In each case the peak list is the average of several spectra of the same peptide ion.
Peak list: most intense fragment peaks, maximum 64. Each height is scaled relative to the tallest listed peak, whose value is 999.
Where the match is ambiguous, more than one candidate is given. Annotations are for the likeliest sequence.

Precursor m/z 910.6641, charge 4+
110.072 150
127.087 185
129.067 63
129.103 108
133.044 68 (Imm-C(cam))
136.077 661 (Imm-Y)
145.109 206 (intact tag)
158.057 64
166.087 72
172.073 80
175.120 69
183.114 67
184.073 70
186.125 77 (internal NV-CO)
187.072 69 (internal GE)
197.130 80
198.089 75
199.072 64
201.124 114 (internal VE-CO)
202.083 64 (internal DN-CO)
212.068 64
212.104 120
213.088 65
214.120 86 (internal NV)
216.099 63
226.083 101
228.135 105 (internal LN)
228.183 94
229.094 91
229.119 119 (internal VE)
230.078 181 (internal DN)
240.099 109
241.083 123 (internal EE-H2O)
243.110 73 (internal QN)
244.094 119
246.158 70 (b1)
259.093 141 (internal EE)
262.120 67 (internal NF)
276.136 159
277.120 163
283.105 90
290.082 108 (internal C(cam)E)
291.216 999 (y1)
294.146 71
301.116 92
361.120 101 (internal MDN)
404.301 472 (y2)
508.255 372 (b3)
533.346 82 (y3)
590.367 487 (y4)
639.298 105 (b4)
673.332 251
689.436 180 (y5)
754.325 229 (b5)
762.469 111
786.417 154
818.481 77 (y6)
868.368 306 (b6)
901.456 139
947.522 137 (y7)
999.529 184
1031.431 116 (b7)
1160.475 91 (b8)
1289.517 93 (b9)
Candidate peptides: {"(itraq4)-TFDMDNYEELNDNFVC(cam)EAQNVEEVGELK(itraq4)": "confident, 99%"}
Modifications: an iTRAQ 4-plex tag on the N-terminus, carbamidomethylation on C16 and an iTRAQ 4-plex tag on K28 | Chemical formula: C150[13C]6H235N37[15N]2O57S2 | Monoisotopic mass: 3638.6272 Da | Explained intensity: 65% | Backbone bonds with an ion: 15 of 27

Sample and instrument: Species: Plasmodium falciparum. The fragments were produced by HCD.